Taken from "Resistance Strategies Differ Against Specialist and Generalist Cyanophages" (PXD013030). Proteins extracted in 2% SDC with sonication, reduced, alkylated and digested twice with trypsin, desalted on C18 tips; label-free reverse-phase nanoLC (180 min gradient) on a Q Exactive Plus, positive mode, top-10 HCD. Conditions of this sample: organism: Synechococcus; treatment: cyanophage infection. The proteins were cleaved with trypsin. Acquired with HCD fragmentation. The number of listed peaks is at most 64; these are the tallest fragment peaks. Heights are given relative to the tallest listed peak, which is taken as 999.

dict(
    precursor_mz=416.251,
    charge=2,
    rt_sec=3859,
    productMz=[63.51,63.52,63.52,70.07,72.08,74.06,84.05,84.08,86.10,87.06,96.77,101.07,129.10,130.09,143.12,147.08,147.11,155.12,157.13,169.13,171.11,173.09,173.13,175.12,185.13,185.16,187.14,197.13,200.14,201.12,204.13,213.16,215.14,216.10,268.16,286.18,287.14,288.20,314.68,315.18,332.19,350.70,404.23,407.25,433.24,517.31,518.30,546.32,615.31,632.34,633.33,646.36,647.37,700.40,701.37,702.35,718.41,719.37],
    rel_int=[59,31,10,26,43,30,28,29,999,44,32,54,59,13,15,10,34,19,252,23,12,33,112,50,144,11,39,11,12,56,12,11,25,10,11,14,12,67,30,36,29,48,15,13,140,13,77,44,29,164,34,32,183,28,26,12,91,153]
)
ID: LATITGQK
Assignment confidence: about even
Other possibilities: IATITGQK [about even]
Precursor neutral mass: 830.487 Da
Identified fragments under the best match:
86.10 imm L/I
157.13 a2
647.37 y6
185.13 b2
433.24 y4
718.41 y7
129.10 y1-H2O
101.07 imm Q
350.70 y7-H2O^2+
546.32 y5
187.14 int(TI-CO)
315.18 y6-H2O^2+
147.11 y1
173.09 int(AT)
74.06 imm T
332.19 y3
84.08 imm K-NH3
700.40 y7-H2O
84.05 imm Q-NH3
215.14 int(TI)
286.18 b3
407.25 precursor-H2O^2+
130.09 y1-NH3
287.14 int(TGQ)
197.13 int(TI-H2O)
268.16 b3-H2O